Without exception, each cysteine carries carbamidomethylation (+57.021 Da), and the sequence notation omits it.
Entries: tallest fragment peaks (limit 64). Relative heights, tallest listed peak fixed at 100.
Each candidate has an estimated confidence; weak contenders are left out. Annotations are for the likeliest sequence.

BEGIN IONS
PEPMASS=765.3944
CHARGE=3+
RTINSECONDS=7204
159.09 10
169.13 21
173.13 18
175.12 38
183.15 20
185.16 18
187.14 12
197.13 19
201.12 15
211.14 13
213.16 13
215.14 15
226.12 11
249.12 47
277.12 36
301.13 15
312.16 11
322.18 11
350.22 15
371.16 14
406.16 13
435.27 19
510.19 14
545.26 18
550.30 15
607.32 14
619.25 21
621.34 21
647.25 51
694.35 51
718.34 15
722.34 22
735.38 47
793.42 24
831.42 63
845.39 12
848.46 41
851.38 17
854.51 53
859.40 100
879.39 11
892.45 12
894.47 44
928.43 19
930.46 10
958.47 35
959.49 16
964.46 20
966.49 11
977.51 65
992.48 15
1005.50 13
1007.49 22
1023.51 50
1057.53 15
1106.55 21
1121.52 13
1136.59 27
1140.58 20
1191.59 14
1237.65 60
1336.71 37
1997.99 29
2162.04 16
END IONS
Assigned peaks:
173.13,VT-CO internal
175.12,y_1
185.16,a_2
187.14,TL-CO internal
197.13,TL-H2O internal
201.12,VT internal
213.16,b_2
215.14,TL internal
322.18,y_2
350.22,b_3
550.30,y_4
607.32,y_5
694.35,y_6
722.34,b_7
793.42,y_7
859.40,b_8
894.47,y_8
958.47,b_9
964.46,y_18-NH3^2+
1005.50,y_9-H2O
1023.51,y_9
1057.53,b_10
1136.59,y_10
1140.58,b_11-H2O
1237.65,y_11
1336.71,y_12
Putative IDs:
  VLHDAEGHVVTLETVSGEVFR: near certain, 99%
Modified residues: none | Calculated monoisotopic mass: 2293.1703 Da | Bonds covered: 15 of 20 | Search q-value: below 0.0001 | Protein: Small nuclear ribonucleoprotein Sm D3 (Q4JHT3) | Protein positions: 9-29 | Organism: Schistosoma mansoni | Order not fixed by the main ion series: V1-L2, D4-G7, E18-V19

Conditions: The biological material was derived from Schistosoma mansoni. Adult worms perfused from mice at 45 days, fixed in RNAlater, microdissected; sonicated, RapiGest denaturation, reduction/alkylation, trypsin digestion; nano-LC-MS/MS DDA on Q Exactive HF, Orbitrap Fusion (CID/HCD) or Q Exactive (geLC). Experimental condition: material: male posterior third (back end); time: adult, 45 days after mouse infection; sex: male. Digestion: trypsin.